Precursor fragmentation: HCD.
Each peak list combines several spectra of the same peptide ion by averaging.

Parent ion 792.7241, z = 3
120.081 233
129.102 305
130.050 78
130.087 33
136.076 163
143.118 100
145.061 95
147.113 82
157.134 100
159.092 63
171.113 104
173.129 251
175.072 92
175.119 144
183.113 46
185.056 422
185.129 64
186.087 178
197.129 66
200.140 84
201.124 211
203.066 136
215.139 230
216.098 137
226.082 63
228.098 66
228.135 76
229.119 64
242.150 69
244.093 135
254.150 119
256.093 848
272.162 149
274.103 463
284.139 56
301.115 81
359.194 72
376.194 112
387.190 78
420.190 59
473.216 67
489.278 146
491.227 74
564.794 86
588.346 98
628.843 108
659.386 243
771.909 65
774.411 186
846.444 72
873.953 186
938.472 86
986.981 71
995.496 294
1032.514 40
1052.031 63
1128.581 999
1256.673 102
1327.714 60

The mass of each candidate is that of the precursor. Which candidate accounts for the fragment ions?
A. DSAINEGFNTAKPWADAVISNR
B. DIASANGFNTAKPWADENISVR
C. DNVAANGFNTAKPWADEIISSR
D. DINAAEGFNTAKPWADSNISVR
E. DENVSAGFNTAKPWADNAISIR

A, which is DSAINEGFNTAKPWADAVISNR.

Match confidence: secure
Annotation: 120.081 -> immonium F | 143.118 -> int(AV-CO) | 157.134 -> int(AI-CO) | 159.092 -> immonium W | 171.113 -> int(AV) | 173.129 -> int(IS-CO) | 175.072 -> a2 | 175.119 -> y1 | 183.113 -> int(IS-H2O) | 185.056 -> b2-H2O | 185.129 -> int(AI) | 200.140 -> int(AK) | 201.124 -> int(IS) | 203.066 -> b2 | 216.098 -> int(NT) | 226.082 -> int(NE-H2O) | 228.135 -> int(IN) | 244.093 -> int(NE) | 254.150 -> int(SAI-H2O) | 256.093 -> b3-H2O | 272.162 -> int(SAI) | 274.103 -> b3 | 284.139 -> int(PW) | 301.115 -> int(NEG) | 359.194 -> a4 | 376.194 -> y3 | 387.190 -> b4 | 420.190 -> int(GFNT) | 489.278 -> y4 | 564.794 -> y10++ | 588.346 -> y5 | 628.843 -> y11++ | 659.386 -> y6 | 771.909 -> y14++ | 774.411 -> y7 | 873.953 -> y16++ | 938.472 -> y17++ | 986.981 -> y18-NH3++ | 995.496 -> y18++ | 1052.031 -> y19++ | 1128.581 -> y10 | 1256.673 -> y11 | 1327.714 -> y12